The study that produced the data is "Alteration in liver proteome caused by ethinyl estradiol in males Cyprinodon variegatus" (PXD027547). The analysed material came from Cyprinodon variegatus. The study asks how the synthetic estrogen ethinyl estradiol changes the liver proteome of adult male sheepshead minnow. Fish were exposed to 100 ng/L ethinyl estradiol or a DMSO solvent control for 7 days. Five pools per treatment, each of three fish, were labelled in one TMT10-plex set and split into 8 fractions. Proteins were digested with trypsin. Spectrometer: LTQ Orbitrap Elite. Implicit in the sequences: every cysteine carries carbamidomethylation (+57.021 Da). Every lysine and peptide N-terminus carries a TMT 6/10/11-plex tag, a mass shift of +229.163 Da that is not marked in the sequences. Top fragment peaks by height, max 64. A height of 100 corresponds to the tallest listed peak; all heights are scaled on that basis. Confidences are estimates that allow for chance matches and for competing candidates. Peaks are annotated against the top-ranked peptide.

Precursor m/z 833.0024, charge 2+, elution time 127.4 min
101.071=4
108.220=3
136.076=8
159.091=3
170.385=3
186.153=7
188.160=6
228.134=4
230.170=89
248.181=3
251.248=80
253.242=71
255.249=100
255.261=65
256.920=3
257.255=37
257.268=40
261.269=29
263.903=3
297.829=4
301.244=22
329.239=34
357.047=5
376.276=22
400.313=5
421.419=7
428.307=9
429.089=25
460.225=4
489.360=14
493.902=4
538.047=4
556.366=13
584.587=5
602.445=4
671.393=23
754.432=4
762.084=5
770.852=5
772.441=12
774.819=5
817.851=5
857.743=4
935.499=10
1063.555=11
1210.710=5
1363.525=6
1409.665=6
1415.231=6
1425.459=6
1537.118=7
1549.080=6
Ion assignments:
376.276	y1
489.360	y2
602.445	y3
329.239	b1
428.307	b2
556.366	b3
671.393	b4
772.441	b5
935.499	b6
1063.555	b7
754.432	b5-H2O
301.244	a1
400.313	a2
101.071	immonium Q
136.076	immonium Y
230.170	tag ion
Call: VVQDTYQILK
Confidence: 99%
Mods: only the fixed ones
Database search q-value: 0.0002
Protein: Hepatocyte growth factor-regulated tyrosine kinase substrate (A0A3Q2CNW9)
Position in protein: 127-136
Taxon: Cyprinodon variegatus
Stretches of unproven order: none